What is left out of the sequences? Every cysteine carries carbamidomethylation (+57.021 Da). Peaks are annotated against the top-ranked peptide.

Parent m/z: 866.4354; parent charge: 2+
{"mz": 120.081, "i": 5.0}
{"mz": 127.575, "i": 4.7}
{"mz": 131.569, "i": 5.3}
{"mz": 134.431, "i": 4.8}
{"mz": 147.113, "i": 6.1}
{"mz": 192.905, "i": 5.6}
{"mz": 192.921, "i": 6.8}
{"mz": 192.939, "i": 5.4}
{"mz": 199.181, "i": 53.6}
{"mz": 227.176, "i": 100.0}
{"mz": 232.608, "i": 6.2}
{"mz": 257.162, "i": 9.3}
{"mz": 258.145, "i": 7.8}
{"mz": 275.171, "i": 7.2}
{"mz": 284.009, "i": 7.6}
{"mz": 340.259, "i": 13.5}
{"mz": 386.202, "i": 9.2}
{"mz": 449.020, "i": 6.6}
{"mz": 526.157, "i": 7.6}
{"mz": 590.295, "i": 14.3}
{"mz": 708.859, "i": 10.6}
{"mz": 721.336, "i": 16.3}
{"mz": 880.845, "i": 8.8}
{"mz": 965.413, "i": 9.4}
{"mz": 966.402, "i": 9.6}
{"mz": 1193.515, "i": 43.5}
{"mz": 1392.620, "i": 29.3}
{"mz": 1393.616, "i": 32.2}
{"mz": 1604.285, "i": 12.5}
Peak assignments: b2 at 227.176; a2 at 199.181; y9 at 1193.515; y11 isotope at 1393.616; y11 at 1392.620; y5 at 721.336; y4 at 590.295; b3 at 340.259; y7 at 965.413; y2-H2O at 257.162; y3-H2O at 386.202; y2-NH3 at 258.145; y2 at 275.171; y1 at 147.113
Match: ILLAQDLEDMWEQK, confident, 99%
PTMs: none; Monoisotopic mass: 1730.8549 Da; Backbone bonds with an ion: 8 of 13; Measured neutral mass: 1730.856 Da; Order not shown by the fragments: A4-Q5, D6-L7, E8-D9, W11-E12

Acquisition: The sample was prepared from Homo sapiens. Dissociation method: HCD.